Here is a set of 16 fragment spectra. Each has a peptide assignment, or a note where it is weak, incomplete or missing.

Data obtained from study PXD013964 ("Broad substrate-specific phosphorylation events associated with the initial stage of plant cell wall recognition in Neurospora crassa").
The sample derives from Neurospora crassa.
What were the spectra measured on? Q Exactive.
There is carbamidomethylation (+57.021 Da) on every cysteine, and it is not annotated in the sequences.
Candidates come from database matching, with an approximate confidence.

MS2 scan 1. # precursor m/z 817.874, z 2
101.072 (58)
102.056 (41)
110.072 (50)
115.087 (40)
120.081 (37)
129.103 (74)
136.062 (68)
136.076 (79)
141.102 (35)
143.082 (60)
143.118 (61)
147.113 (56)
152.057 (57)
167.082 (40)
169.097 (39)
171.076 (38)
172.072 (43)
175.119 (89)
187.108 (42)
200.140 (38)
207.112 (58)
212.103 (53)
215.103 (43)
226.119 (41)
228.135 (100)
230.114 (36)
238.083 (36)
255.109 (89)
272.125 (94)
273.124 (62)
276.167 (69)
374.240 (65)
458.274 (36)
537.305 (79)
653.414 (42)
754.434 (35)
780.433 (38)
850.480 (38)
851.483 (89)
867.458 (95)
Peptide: no peptide assigned

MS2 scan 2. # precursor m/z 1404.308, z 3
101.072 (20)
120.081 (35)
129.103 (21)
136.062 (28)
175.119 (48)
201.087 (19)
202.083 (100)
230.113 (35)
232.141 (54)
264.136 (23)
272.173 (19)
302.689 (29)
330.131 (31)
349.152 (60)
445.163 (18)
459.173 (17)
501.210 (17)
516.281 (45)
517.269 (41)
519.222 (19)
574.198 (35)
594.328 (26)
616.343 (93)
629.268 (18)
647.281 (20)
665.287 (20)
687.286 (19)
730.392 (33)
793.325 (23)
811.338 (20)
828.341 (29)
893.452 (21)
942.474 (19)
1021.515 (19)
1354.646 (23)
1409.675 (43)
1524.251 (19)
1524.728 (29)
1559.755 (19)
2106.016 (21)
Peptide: no confident match

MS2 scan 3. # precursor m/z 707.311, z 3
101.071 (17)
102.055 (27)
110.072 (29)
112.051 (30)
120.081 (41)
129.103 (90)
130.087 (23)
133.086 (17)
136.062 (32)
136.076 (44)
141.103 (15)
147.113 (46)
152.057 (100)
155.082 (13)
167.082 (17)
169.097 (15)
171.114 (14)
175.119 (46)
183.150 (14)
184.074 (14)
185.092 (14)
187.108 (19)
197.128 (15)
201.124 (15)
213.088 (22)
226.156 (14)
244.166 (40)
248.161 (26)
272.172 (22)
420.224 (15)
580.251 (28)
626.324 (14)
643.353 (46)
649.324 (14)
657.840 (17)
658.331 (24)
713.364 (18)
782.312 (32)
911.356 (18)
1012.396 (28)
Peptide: not identified

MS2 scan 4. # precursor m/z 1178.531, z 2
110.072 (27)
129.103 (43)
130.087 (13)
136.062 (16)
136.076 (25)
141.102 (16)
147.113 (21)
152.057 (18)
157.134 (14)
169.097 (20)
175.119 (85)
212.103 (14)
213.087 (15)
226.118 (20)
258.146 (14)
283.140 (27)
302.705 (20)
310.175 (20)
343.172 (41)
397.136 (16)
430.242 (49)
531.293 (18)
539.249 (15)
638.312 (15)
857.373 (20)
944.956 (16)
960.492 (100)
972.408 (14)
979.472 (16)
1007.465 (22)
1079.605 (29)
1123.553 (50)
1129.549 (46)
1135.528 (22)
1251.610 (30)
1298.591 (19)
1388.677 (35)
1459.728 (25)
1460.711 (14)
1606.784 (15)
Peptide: GSVS[Phospho]GPGQFAHQYPGQFTPSAR
Probability correct: 55%
Other candidates: GS[Phospho]VSGPGQFAHQYPGQFTPSAR (prob. 30%)
Too few site-determining ions to place the modification firmly.
What each peak is for the leading candidate: imm. H = 110.072, imm. Y = 136.076, y1 = 175.119, int(GPG) = 212.103, b3-H2O = 226.118, int(PGQ) = 283.140, y4 = 430.242, y5 = 531.293, int(PGQFAH) = 638.312, y17++ = 944.956, y9 = 960.492, b11-H3PO4 = 1007.465, y10 = 1123.553, prec-H3PO4++ = 1129.549, b12-H3PO4 = 1135.528, y11 = 1251.610, b13-H3PO4 = 1298.591, y12 = 1388.677, y13 = 1459.728, y13 13C = 1460.711, y14 = 1606.784

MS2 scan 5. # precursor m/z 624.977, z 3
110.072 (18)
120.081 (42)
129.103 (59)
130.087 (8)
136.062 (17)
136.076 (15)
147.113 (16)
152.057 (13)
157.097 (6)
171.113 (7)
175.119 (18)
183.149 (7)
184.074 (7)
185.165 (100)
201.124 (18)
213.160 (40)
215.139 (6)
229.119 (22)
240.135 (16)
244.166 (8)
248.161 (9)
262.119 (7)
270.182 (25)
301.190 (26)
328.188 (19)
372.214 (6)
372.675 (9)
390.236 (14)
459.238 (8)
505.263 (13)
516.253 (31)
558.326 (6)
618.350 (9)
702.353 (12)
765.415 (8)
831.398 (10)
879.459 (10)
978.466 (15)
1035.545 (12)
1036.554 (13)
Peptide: VLDLVEKFESVGS[Phospho]AGSR
Probability correct: 90%
Other candidates: VLDLVEKFESVGSAGS[Phospho]R (prob. 5%)
Too few site-determining ions to place the modification firmly.
What each peak is for the leading candidate: imm. F = 120.081, int(VG-CO) = 129.103, int(VG) = 157.097, y1 = 175.119, a2 = 185.165, int(LD-CO) = 201.124, b2 = 213.160, int(LD) = 229.119, b3 = 328.188, b7-H2O++ = 390.236, y5-H3PO4 = 459.238, y6-H3PO4 = 516.253, y8-H3PO4 = 702.353, y9-H3PO4 = 831.398, y10-H3PO4 = 978.466

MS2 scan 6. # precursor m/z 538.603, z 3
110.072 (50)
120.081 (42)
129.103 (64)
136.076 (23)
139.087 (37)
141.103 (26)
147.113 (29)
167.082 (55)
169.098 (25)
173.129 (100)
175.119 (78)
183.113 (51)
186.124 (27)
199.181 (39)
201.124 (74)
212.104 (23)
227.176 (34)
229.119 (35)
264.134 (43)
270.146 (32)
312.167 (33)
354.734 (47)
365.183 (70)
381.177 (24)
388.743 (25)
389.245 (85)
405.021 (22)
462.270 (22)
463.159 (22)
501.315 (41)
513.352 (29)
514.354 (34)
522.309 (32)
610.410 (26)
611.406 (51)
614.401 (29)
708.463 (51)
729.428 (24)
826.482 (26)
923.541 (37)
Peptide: LDPPST[Phospho]PPDITRPK
Probability correct: 50%
Other candidates: LDPPS[Phospho]TPPDITRPK (prob. 45%)
Too few site-determining ions to place the modification firmly.
What each peak is for the leading candidate: y1-H2O = 129.103, y1 = 147.113, a2 = 201.124, b2 = 229.119, y8++ = 462.270, y4 = 501.315, y5 = 614.401, y6 = 729.428, y7 = 826.482, y8 = 923.541

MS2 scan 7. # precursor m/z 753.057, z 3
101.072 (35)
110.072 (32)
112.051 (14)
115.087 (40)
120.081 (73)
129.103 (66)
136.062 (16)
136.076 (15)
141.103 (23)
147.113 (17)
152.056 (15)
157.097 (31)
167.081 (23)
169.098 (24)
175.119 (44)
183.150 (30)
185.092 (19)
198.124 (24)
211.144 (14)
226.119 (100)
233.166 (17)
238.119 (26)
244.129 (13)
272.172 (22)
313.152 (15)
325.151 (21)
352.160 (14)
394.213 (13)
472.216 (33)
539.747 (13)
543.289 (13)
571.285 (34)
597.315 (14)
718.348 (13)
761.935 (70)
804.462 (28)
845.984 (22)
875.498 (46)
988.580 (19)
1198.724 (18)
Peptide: no confident match

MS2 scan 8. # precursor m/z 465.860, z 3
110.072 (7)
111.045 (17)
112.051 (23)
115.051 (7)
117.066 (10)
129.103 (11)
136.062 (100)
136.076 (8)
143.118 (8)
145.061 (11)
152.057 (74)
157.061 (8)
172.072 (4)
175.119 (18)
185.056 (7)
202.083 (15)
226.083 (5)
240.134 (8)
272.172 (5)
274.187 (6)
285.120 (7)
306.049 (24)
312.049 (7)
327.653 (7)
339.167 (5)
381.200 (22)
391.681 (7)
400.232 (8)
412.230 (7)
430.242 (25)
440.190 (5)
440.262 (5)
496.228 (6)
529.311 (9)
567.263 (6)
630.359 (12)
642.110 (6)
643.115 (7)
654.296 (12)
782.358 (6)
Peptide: GSSGLNGASADHS[Phospho]R
Probability correct: 98%
Other candidates: none found
What each peak is: imm. H = 110.072, a2 = 117.066, b2 = 145.061, y1 = 175.119, y6-H3PO4++ = 327.653, y3-H3PO4 = 381.200, y8-H3PO4++ = 391.681, y4-H3PO4 = 496.228, y5-H3PO4 = 567.263, y6-H3PO4 = 654.296, y8-H3PO4 = 782.358

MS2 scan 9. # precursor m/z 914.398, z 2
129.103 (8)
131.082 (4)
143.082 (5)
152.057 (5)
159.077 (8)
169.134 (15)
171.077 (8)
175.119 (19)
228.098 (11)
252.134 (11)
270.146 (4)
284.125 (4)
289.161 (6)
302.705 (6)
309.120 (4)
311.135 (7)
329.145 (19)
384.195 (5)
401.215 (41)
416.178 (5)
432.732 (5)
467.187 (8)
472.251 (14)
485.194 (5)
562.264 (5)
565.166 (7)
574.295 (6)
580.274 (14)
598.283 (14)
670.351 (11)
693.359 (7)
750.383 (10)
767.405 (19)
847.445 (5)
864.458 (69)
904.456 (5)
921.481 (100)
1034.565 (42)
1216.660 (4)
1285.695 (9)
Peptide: SAS[Phospho]TSS[Phospho]ILGPPPTAPER
Probability correct: 55%
Other candidates: SASTS[Phospho]S[Phospho]ILGPPPTAPER (prob. 20%); SAST[Phospho]SS[Phospho]ILGPPPTAPER (prob. 15%)
Too few site-determining ions to place the modification firmly.
What each peak is for the leading candidate: a2 = 131.082, b2 = 159.077, y1 = 175.119, b3-H3PO4 = 228.098, int(GPP) = 252.134, int(PTA) = 270.146, b4-H3PO4 = 329.145, y3 = 401.215, b5-H3PO4 = 416.178, y8++ = 432.732, y4 = 472.251, y6 = 670.351, y7-NH3 = 750.383, y7 = 767.405, y8 = 864.458, y9-NH3 = 904.456, y9 = 921.481, y10 = 1034.565, y12-H3PO4 = 1216.660

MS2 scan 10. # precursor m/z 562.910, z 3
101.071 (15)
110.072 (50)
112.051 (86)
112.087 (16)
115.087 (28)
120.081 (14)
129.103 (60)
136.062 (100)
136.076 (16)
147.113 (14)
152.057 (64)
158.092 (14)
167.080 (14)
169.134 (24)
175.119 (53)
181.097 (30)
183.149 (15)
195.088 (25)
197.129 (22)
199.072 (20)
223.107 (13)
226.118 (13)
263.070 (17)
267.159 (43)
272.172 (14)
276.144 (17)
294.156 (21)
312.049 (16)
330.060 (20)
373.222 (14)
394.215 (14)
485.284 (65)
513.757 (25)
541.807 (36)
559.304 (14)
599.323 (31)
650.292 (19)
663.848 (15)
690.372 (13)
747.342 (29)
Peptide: none found

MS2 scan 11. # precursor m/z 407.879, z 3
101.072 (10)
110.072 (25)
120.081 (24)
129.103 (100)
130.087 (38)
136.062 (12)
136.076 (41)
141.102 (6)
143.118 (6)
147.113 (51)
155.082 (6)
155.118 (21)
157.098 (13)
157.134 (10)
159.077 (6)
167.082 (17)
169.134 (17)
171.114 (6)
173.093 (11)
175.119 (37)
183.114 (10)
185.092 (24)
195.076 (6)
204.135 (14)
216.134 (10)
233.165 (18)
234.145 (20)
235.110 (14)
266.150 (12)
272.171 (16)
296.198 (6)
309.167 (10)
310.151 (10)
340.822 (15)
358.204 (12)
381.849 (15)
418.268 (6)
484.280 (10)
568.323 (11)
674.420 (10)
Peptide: SPS[Phospho]PVKQALSK
Probability correct: 50%
Other candidates: S[Phospho]PSPVKQALSK (prob. 45%)
Too few site-determining ions to place the modification firmly.
What each peak is for the leading candidate: imm. Q = 101.072, y1-H2O = 129.103, y1-NH3 = 130.087, y1 = 147.113, a2 = 157.098, b2-H2O = 167.082, b2 = 185.092, y2-H2O = 216.134, y2 = 234.145, y4 = 418.268, y6 = 674.420

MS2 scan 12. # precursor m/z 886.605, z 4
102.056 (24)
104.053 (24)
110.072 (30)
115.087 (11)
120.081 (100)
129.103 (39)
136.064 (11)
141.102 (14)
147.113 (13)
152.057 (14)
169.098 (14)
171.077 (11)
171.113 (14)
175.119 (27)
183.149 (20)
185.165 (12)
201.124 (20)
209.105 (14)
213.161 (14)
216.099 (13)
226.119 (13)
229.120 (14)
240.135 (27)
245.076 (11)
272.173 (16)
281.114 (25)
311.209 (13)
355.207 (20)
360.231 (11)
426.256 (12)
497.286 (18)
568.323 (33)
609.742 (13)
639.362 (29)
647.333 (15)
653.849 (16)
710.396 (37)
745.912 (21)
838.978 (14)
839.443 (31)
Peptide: none found

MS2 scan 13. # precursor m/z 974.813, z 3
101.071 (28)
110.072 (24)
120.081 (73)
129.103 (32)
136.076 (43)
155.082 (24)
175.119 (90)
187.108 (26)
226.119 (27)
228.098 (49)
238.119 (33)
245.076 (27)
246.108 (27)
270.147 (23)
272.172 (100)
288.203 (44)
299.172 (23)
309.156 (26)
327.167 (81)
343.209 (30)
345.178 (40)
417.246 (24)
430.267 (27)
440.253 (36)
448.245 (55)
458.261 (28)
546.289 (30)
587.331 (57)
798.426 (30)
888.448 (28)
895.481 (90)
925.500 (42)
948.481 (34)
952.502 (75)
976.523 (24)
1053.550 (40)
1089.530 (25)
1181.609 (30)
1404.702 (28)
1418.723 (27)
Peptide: none found

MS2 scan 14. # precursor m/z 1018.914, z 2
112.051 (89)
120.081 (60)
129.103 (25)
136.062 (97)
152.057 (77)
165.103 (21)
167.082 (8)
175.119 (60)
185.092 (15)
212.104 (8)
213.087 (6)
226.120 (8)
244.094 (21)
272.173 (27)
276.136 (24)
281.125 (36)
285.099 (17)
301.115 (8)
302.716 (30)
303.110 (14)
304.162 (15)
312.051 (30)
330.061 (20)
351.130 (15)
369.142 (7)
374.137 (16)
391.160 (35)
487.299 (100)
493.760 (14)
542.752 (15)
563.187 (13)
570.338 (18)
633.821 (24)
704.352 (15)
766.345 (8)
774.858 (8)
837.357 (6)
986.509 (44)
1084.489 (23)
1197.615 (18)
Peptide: none found

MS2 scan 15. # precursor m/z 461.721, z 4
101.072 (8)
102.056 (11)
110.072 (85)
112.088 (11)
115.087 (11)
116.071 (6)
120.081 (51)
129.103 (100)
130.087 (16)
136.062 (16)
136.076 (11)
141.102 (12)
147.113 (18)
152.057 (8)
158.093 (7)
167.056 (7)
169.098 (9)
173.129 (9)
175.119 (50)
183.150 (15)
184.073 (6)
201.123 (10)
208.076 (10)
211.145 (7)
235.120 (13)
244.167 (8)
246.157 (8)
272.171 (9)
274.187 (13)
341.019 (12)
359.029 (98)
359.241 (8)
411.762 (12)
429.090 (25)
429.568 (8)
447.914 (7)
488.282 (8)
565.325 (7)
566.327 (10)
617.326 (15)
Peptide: no peptide assigned

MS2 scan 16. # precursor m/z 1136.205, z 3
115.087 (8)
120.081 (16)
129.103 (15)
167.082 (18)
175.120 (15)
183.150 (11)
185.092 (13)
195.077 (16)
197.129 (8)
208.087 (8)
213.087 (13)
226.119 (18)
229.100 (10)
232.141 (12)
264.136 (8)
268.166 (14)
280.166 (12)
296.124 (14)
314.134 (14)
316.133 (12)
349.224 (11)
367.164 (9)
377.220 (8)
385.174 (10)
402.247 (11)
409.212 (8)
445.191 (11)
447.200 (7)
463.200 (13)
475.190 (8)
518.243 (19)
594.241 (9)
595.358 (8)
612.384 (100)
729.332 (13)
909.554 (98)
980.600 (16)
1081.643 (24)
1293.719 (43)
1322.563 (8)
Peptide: not identified